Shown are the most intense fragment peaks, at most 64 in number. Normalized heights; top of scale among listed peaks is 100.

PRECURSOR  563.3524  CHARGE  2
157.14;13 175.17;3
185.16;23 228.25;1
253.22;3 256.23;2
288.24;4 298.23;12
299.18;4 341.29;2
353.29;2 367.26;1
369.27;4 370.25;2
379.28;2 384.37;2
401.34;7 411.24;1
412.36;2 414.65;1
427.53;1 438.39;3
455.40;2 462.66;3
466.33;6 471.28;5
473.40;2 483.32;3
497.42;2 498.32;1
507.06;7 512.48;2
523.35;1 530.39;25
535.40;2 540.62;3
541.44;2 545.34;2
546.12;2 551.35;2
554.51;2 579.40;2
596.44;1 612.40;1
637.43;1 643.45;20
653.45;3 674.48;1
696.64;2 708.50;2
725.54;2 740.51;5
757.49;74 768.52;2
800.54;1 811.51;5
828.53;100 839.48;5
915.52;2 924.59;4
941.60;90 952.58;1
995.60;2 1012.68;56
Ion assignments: {"y1 +R": 175.17, "y2 +L": 288.24, "y3 +I": 401.34, "y4 +E": 530.39, "y5 +L": 643.45, "y6 +N": 757.49, "y7 +A": 828.53, "y8 +L": 941.60, "y8++": 471.28, "y9 +A": 1012.68, "y9++": 507.06, "b2 +IA": 185.16, "b3 +L": 298.23, "b4 +A": 369.27, "b5 +N": 483.32, "b6 +L": 596.44, "y6-NH3": 740.51, "y7-NH3": 811.51, "y8-NH3": 924.59, "y9-NH3": 995.60, "b5-NH3": 466.33, "a4": 341.29, "a2 or y1-H2O": 157.14, "p-H2O++": 554.51}
Possible peptides: {"IALANLEILR": "confident"}
PTMs: none | Chemical formula: C51H92N14O14 | Monoisotopic mass: 1124.6917 Da | Explained intensity: 86% | Bonds covered: 9 of 9 | Precursor neutral mass: 1124.690 Da | Residues the ladder does not order: none

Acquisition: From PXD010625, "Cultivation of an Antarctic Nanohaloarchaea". The digesting enzyme was trypsin. Recorded on Orbitrap Fusion Lumos. Fragments were measured at unit resolution, so match them within 0.5 m/z.